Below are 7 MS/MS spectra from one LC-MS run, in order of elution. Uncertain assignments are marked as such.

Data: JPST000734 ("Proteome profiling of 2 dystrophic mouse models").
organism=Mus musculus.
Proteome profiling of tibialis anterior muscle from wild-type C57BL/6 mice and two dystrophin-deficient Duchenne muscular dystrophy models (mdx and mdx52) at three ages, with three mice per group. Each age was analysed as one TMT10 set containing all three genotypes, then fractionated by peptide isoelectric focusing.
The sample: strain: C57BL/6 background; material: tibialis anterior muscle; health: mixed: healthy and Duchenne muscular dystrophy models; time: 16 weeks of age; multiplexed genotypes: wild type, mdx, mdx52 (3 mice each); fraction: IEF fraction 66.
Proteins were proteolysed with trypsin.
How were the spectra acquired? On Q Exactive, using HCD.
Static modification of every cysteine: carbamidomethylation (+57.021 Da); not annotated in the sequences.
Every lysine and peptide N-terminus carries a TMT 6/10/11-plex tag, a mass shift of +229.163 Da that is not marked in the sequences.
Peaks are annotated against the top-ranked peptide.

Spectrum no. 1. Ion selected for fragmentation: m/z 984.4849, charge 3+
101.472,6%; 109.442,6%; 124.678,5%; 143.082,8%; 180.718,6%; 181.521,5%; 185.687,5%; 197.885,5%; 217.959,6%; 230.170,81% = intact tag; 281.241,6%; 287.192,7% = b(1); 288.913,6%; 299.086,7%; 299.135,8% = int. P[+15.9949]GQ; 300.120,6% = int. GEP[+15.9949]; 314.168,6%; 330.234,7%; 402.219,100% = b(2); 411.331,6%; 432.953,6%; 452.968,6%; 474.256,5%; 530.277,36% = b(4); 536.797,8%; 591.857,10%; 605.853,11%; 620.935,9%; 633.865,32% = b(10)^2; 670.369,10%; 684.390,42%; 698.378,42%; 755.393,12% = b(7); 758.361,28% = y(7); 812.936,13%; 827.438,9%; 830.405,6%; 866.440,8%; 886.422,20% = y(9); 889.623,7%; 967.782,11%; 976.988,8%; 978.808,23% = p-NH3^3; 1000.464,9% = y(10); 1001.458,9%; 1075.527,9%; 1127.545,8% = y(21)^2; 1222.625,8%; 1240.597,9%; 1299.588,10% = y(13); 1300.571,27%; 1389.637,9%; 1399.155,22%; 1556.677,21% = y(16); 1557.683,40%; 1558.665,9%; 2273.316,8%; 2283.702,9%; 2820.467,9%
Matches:
  GDAGPAGPKGEP[+15.9949]GSP[+15.9949]GENGAP[+15.9949]GQMGPR [less likely, 20%]
  GDAGPAGPKGEP[+15.9949]GSP[+15.9949]GENGAPGQM[+15.9949]GPR [less likely, 15%]
The fragments leave the site open.

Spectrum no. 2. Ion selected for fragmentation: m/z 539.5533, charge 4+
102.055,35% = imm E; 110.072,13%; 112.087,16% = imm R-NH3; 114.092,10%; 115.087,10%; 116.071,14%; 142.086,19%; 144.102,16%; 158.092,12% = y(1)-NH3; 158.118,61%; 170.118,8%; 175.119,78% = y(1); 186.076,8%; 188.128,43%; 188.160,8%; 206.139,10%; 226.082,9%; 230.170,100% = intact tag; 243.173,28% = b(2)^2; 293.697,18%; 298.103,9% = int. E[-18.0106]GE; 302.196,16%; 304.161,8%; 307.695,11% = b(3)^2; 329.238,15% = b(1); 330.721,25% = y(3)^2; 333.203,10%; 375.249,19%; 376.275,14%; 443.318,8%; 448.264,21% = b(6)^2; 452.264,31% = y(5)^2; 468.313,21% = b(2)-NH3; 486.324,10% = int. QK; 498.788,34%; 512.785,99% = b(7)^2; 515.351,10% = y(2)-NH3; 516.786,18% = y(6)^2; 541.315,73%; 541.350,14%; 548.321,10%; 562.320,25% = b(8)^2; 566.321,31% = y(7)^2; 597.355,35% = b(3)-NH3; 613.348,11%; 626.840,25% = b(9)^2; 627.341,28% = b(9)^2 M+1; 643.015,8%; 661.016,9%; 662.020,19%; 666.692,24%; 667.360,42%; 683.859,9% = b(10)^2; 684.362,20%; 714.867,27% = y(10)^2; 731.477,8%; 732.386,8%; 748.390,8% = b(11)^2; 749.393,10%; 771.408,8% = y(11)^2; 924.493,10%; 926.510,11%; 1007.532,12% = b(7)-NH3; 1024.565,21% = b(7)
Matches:
  VRELE[-18.0106]GEVENEQKR [more likely than not, 80%]
  VRELEGE[-18.0106]VENEQKR [less likely, 5%]
The fragments leave the site open.

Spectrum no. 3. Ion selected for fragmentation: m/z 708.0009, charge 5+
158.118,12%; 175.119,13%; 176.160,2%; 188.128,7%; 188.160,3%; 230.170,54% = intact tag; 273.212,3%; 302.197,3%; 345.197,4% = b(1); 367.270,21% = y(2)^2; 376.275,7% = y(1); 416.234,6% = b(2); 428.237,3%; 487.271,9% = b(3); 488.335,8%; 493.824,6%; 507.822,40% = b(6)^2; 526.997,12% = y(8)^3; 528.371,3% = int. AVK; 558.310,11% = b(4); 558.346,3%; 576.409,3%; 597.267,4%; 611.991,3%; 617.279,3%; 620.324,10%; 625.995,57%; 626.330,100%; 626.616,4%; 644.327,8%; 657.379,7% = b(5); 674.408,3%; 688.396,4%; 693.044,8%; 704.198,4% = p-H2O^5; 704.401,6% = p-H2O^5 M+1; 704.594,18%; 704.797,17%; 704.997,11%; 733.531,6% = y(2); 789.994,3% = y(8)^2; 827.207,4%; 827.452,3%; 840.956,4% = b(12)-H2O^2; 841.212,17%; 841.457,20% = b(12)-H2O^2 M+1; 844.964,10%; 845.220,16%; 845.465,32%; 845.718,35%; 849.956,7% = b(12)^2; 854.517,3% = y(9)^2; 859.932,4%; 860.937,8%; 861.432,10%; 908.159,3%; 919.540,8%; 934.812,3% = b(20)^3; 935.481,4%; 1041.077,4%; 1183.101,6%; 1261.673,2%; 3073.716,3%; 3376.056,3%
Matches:
  DAAAVKPTENNEEESASKQDKK via the M+1 peak [highly likely, 85%]
From protein: Eukaryotic translation initiation factor 5B (Eif5b, Q05D44)
Stretches of unproven order: P7-E12, S15-D20

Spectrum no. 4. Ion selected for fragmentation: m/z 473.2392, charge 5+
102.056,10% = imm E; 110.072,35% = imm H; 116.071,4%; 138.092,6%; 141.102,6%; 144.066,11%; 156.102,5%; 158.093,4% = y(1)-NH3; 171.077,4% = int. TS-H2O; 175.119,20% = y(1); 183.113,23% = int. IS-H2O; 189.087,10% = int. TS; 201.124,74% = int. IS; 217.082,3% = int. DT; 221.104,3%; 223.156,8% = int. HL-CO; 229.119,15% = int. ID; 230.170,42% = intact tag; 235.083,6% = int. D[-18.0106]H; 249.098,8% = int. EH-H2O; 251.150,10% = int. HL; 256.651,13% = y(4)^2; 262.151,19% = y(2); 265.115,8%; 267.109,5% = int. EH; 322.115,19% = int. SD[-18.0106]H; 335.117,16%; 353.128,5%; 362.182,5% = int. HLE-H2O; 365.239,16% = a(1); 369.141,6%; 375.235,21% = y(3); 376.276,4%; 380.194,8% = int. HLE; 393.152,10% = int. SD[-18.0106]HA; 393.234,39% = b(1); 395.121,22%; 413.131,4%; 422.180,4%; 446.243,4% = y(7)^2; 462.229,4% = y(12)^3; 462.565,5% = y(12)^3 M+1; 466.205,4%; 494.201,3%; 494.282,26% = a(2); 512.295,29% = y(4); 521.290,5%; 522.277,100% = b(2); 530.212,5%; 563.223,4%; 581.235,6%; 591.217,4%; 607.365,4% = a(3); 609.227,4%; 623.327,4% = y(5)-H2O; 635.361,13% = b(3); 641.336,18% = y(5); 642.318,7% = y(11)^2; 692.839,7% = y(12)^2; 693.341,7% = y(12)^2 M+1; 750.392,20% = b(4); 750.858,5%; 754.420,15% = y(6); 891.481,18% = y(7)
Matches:
  YEIDLDTSD[-18.0106]HAHLEHISR [about even, 60%]
  YEIDLDTS[-18.0106]DHAHLEHISR [less likely, 25%]
The fragments leave the site open.
From protein: ATP-dependent 6-phosphofructokinase, muscle type (Pfkm, P47857)

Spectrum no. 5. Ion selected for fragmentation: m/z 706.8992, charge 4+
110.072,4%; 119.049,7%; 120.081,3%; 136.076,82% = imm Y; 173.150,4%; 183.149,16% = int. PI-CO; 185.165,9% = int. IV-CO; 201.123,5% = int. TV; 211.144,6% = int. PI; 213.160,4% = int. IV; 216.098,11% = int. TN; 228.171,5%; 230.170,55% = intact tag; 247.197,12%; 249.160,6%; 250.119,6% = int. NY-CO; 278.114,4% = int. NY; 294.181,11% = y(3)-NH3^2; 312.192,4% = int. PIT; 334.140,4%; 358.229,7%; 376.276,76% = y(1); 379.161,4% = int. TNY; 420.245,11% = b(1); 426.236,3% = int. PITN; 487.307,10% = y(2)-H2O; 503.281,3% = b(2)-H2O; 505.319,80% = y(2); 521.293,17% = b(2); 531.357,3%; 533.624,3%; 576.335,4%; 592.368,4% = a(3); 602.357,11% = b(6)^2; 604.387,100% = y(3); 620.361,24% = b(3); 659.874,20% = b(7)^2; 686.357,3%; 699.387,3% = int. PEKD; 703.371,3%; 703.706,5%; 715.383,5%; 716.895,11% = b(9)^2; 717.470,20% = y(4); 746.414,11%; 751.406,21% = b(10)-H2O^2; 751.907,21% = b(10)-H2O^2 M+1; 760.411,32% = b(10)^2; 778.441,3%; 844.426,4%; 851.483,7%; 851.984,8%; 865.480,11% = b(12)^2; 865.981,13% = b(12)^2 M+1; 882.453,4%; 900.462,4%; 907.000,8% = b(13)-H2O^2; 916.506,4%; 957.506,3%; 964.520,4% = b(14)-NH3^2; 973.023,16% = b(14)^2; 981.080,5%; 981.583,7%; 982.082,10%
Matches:
  W[+3.9949]TVPEKDGGSPITNYIVEK [highly likely, 90%]
Mass error: +1.8 ppm
From protein: Titin (Ttn, A2ASS6)
Stretches of unproven order: P4-K6, P11-I12, T13-N14

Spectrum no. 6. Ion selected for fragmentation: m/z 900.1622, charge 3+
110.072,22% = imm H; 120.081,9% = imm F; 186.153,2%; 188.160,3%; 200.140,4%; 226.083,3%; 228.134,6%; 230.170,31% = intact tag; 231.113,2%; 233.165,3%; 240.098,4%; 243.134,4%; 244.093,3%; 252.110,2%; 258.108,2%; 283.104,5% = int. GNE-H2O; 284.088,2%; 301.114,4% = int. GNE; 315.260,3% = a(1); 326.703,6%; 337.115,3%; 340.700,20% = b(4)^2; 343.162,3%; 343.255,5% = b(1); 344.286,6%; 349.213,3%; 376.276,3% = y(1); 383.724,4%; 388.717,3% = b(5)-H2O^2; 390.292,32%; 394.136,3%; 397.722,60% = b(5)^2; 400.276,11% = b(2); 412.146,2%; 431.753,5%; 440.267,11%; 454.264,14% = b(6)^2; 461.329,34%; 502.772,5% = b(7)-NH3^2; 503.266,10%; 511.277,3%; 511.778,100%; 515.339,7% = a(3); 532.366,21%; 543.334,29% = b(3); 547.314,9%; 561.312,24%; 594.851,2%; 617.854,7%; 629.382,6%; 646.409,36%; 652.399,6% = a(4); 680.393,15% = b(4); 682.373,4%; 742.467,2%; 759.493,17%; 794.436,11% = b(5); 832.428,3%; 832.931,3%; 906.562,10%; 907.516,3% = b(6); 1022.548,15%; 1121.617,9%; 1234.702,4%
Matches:
  LGE[+14.0157]HNINVLE[+14.0157]GNEQFVNSAK [less likely, 20%]
  LGE[+14.0157]HNINVLEGNE[+14.0157]QFVNSAK [less likely, 20%]
The fragments leave the site open.

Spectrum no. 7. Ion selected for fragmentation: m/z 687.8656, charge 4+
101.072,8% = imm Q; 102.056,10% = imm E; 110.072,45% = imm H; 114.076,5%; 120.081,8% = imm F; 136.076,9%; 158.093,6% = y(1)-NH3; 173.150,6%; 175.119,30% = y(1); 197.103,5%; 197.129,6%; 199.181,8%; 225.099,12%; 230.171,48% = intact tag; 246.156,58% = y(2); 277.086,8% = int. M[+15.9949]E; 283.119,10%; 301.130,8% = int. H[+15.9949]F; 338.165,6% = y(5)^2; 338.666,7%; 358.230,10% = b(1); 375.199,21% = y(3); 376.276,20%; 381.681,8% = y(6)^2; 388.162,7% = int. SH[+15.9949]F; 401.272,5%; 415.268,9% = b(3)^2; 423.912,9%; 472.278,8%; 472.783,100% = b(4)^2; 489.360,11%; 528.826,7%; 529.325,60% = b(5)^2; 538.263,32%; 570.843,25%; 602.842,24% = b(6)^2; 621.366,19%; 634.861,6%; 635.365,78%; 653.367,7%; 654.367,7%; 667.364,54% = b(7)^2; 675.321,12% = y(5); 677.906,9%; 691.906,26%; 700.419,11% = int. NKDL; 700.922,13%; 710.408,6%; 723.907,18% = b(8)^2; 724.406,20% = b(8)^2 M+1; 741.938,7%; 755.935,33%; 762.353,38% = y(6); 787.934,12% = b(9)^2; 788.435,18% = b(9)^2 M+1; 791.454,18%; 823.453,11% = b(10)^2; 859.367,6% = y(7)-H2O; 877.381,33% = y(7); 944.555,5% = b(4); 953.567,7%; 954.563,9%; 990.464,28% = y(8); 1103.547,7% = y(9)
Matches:
  QNKDLM[+15.9949]ELQALIDSH[+15.9949]FEAR [less likely, 30%]